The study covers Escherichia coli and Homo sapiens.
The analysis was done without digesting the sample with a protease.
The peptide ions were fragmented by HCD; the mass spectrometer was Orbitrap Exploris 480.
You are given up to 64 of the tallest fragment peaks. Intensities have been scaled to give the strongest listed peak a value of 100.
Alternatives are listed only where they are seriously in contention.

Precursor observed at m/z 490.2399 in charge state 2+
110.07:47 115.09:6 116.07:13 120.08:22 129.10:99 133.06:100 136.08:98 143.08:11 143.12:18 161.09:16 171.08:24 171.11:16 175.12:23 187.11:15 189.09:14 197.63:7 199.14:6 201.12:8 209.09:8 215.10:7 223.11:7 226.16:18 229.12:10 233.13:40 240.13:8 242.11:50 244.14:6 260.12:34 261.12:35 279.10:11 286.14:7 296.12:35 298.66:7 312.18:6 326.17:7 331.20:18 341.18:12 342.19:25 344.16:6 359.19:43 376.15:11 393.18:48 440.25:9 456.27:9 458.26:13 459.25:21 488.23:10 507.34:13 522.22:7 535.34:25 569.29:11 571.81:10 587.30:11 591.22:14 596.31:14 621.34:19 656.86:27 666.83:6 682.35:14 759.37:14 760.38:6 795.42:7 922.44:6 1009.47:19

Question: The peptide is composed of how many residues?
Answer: 9 residues long.

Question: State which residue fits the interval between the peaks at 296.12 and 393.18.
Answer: Here the gap is 97.06, a match for proline (P) with its residue mass of 97.05.

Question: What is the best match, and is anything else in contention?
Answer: {"STAVVEPYN": 0.99}

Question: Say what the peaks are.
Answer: 133.06 (y1); 136.08 (imm. Y); 143.12 (int(AV-CO)); 161.09 (a2); 171.08 (b2-H2O); 171.11 (int(AV)); 189.09 (b2); 199.14 (int(VV)); 201.12 (int(VE-CO)); 229.12 (int(VE)); 233.13 (int(PY-CO)); 242.11 (b3-H2O); 260.12 (b3); 261.12 (int(PY)); 279.10 (y2-NH3); 296.12 (y2); 326.17 (int(VEP)); 331.20 (a4); 341.18 (b4-H2O); 359.19 (b4); 376.15 (y3-NH3); 393.18 (y3); 440.25 (b5-H2O); 458.26 (b5); 522.22 (y4); 569.29 (b6-H2O); 587.30 (b6)
Probably mixed in: ARNPKDVAVSYYHFHR, 4+, precursor 490.75. Ions: 175.12 (y1); 312.18 (y2); 342.19 (b3); 596.31 (y4); 759.37 (y5); 1009.47 (y7)